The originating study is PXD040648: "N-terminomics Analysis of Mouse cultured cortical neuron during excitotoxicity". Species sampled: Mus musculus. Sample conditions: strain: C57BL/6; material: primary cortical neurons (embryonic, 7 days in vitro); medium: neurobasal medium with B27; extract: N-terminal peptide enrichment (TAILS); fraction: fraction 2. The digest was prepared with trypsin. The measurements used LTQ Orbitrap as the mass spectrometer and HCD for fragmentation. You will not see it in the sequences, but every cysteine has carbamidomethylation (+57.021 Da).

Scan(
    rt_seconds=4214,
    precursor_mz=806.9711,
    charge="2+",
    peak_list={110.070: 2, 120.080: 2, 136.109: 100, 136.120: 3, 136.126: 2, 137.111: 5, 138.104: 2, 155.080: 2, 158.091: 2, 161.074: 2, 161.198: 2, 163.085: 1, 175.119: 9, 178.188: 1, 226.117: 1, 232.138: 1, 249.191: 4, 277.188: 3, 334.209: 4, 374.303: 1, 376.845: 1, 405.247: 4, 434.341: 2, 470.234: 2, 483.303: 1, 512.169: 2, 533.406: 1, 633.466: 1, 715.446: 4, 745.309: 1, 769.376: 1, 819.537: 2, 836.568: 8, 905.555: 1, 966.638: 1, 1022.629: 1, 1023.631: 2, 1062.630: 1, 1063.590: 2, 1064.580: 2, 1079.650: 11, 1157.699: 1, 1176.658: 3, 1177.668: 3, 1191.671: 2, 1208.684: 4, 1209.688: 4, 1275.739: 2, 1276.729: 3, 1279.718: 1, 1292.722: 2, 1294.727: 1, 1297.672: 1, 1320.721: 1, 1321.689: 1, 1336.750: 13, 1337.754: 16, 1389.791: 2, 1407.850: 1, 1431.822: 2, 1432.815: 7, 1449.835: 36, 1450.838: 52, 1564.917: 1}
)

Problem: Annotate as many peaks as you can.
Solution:
120.08 → immonium F
136.11 → a1
137.11 → a1 isotope
158.09 → y1-NH3
175.12 → y1
249.19 → a2
277.19 → b2
334.21 → b3
405.25 → b4
434.34 → y3
483.30 → y8 2+
533.41 → y4
819.54 → y7-NH3
836.57 → y7
1022.63 → y9
1023.63 → y9 isotope
1062.63 → y10-NH3
1079.65 → y10
1191.67 → y11-NH3
1208.68 → y11
1209.69 → y11 isotope
1279.72 → y12
1336.75 → y13
1337.75 → y13 isotope
1431.82 → y14-H2O
1432.82 → y14-NH3
1449.84 → y14
1450.84 → y14 isotope

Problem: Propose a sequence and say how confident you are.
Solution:
1. [Dimethyl:2H(4)]-MLGAEGGEGFVVK[Dimethyl:2H(4)]VR | good

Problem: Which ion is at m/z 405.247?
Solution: m/z: 405.247 | Ion: b4 | Description: the first 4 residues (MLGA), charge 1+